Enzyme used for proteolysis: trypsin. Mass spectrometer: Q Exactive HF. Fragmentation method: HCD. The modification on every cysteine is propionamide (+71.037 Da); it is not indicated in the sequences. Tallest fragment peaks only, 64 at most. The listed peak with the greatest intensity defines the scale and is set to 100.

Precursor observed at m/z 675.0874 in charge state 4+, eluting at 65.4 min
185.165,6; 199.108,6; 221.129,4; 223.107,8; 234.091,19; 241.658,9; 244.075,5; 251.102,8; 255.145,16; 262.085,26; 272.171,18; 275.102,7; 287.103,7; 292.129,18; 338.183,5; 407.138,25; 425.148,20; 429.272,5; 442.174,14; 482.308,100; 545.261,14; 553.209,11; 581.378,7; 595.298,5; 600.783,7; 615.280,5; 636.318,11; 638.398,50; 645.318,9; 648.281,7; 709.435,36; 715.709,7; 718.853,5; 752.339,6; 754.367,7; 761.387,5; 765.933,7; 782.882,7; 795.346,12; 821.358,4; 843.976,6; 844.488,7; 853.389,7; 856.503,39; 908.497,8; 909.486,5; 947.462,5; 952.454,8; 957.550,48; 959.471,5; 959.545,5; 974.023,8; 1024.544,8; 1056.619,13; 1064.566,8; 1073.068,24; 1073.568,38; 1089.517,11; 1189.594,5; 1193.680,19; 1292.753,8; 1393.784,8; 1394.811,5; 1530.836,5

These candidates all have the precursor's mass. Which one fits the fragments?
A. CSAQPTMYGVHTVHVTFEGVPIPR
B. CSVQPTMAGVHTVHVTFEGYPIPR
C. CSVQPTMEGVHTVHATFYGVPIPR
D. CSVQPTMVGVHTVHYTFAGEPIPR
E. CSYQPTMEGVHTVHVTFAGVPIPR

Candidate E. Looking at matched b and y ions, we get 6 for A, 4 for B, 6 for C, 4 for D and 23 for E.

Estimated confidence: secure
What each peak is:
- y4, 482.308
- y6, 638.398
- y9, 957.550
- y8, 856.503
- y20++ isotope, 1073.568
- y7, 709.435
- b2, 262.085
- b3-H2O, 407.138
- y20++, 1073.068
- b3, 425.148
- a2, 234.091
- y11, 1193.680
- internal YQ, 292.129
- y2, 272.171
- y2-NH3, 255.145
- y10, 1056.619
- b4, 553.209
- y4++, 241.658
- internal SY, 251.102
- y12, 1292.753
- y13, 1393.784
- y19++, 1024.544
- y18++, 974.023
- y17++, 908.497
- internal SY-CO, 223.107
- y14++, 765.933
- y5, 581.378
- y20+++, 715.709
- internal PT, 199.108
- y16++, 843.976
- b2-H2O, 244.075
- internal PTMEGV, 615.280
- internal VHT, 338.183
- b14++, 821.358